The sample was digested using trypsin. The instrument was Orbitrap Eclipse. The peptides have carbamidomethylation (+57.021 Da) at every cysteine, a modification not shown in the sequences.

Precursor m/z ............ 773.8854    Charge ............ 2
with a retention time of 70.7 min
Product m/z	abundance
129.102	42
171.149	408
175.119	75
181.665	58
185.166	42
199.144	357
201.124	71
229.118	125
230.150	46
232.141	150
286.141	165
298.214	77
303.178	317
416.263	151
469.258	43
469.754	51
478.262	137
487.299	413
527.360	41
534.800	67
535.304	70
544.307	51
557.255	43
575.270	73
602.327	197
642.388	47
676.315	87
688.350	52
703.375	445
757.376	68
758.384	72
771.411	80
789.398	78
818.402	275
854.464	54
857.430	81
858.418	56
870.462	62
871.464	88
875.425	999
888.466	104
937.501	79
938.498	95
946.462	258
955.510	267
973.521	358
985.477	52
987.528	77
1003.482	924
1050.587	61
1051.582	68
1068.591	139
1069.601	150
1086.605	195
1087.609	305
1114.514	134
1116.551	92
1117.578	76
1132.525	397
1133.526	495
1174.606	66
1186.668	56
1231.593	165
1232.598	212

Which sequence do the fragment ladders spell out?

The precursor ion at m/z 773.8854 carries charge 2+, so its neutral mass is 1545.756 Da.

The y-ion series, read from the C-terminus, with a start of 19.018 (water plus a proton):
y1 175.119: +156.101 = R
y2 232.141: +57.022 = G
y3 303.178: +71.037 = A
y4 416.263: +113.085 = L/I
y5 487.299: +71.036 = A
y6 602.327: +115.028 = D
y7 703.375: +101.048 = T
y8 818.402: +115.027 = D
y9 875.425: +57.023 = G
y10 946.462: +71.037 = A
y11 1003.482: +57.020 = G
y12 1132.525: +129.043 = E
y13 1231.593: +99.068 = V
Delta mass, final y ion to intact peptide (MH+): 315.17 = a gap that this step does not resolve

So far the sequence reads (315.17 Da)VEGAGDTDALAGR, with masses in place of the unread parts. Read L as L or I.

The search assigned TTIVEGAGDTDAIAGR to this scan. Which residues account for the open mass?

- TTI: calculated 315.179, observed 315.17
The whole peptide comes to 1545.763 Da, against 1545.756 measured.

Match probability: 99%
Interpreted peaks: y_1 (175.119), y_2 (232.141), y_3 (303.178), y_4 (416.263), y_5 (487.299), y_6 (602.327), y_7 (703.375), y_8 (818.402), y_9 (875.425), y_10 (946.462), y_11 (1003.482), y_12 (1132.525), y_13 (1231.593), y_11-H2O (985.477), y_12-H2O (1114.514), int VE-CO (201.124), int VE (229.118), int VEG (286.141), y_12 isotope (1133.526), y_13 isotope (1232.598)